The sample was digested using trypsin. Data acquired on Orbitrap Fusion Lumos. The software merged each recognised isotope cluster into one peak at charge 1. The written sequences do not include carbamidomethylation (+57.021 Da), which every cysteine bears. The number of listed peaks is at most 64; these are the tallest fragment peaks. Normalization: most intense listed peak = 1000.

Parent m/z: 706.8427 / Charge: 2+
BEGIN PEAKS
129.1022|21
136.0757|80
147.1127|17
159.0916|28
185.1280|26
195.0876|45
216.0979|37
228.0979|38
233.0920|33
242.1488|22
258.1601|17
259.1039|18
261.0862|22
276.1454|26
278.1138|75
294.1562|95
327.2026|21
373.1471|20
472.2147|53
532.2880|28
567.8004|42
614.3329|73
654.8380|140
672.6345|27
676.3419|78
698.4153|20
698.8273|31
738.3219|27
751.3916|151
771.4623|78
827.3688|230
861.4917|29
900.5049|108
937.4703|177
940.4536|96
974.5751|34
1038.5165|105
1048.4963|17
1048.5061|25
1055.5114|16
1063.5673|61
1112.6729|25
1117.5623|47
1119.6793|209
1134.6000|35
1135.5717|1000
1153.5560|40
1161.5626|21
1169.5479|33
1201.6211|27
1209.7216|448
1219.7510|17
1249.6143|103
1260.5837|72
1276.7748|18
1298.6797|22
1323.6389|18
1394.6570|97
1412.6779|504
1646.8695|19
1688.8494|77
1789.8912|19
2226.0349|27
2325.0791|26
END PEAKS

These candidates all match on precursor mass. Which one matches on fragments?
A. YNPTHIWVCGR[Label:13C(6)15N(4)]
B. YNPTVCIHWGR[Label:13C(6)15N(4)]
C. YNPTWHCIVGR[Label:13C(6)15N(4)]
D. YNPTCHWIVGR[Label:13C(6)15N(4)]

C
b and y ions matched to peaks: 7 for A, 7 for B, 9 for C and 7 for D.

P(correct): 99%
Assigned peaks: 1135.5717 y9 | 1412.6779 precursor | 937.4703 y7 | 751.3916 y6 | 1038.5165 y8 | 1249.6143 y10 | 136.0757 imm. Y | 278.1138 b2 | 614.3329 y5 | 1117.5623 y9-H2O | 159.0916 imm. W | 185.1280 y1 | 242.1488 y2 | 261.0862 b2-NH3